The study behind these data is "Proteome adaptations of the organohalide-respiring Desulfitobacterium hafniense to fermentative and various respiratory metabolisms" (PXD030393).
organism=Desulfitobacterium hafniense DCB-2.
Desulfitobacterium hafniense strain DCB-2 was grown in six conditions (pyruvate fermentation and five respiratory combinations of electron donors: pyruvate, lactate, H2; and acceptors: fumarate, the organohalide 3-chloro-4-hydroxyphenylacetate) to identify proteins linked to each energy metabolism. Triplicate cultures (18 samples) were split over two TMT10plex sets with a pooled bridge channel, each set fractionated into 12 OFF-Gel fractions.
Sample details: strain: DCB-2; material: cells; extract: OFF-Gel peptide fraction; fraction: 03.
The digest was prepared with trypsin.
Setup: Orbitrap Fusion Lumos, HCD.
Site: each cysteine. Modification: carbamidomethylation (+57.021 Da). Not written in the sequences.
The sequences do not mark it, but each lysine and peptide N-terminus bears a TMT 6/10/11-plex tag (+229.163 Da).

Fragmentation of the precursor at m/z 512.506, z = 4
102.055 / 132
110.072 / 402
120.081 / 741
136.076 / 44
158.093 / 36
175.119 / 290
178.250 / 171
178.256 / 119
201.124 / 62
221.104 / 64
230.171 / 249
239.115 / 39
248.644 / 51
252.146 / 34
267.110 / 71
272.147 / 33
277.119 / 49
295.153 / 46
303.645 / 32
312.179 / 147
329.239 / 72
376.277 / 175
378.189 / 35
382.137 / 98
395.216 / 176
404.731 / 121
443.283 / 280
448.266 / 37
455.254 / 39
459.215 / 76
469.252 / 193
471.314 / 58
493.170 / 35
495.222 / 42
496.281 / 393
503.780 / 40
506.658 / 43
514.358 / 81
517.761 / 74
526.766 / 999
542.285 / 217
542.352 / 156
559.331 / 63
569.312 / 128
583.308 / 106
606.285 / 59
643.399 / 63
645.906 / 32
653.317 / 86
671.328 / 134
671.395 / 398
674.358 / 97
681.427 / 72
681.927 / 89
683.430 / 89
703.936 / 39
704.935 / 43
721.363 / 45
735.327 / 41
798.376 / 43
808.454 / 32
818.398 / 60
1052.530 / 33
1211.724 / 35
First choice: VNVQ[+0.9840]HEDIFEFM[+15.9949]HR - very high
Modified residues: deamidation on Q4 and oxidation on M12; Bonds covered: 13 of 13; Observed mass: 2045.995 Da; Order taken from the database: none
Annotated peaks: 102.055 is imm. E, 110.072 is imm. H, 120.081 is imm. F, 158.093 is y1-17, 175.119 is y1, 230.171 is cleaved tag, 239.115 is internal-Q[+0.9840]H-28, 267.110 is internal-Q[+0.9840]H, 277.119 is internal-FE, 295.153 is y2-17, 303.645 is y4^2+, 312.179 is y2, 329.239 is b1, 382.137 is internal-HED, 395.216 is y3-64, 404.731 is b5^2+, 443.283 is b2, 459.215 is y3, 469.252 is b6^2+, 495.222 is internal-VQ[+0.9840]HE, 514.358 is a3, 517.761 is b7-18^2+, 526.766 is b7^2+, 542.285 is y4-64, 542.352 is b3, 583.308 is b8^2+, 606.285 is y4, 643.399 is a4, 671.328 is y5-64, 671.395 is b4, 721.363 is b10^2+, 735.327 is y5, 808.454 is b5, 818.398 is y6-64, 1052.530 is b7